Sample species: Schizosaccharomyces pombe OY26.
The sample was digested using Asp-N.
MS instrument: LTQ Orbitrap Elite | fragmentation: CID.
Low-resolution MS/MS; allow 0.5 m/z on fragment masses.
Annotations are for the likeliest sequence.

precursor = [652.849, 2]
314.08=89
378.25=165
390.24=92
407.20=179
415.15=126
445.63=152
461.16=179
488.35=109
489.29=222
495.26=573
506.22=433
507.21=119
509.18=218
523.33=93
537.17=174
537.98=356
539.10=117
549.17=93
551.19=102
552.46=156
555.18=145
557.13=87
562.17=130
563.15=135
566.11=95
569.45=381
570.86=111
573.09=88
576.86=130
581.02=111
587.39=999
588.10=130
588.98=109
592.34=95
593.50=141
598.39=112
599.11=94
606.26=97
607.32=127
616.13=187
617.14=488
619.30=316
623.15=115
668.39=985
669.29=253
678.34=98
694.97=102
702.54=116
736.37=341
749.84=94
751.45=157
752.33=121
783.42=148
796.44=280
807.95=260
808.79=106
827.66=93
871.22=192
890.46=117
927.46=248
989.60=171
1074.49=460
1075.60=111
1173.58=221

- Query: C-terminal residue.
  Leucine or isoleucine [L/I].

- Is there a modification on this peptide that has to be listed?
  The answer is no.

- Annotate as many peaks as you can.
  y3	378.25
y4	509.18
b6-H2O	551.19
b6	569.45
y5-H2O	619.30
b7	668.39
b7 iso1	669.29
y6	736.37
b8	796.44
b9	927.46
b10	1074.49
b10 iso1	1075.60
b11	1173.58

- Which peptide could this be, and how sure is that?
  - ALPTDAVQMFVL (0.99)

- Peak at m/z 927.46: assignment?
  Assignment for m/z 927.46: b9, i.e. the first 9 residues (ALPTDAVQM), charge 1+.

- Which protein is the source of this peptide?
  ATP-dependent RNA helicase eIF4A (tif1, P47943), residues 156 to 167.

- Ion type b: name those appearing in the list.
  b6, b7, b8, b9, b10 and b11.

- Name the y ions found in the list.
  y3, y4 and y6.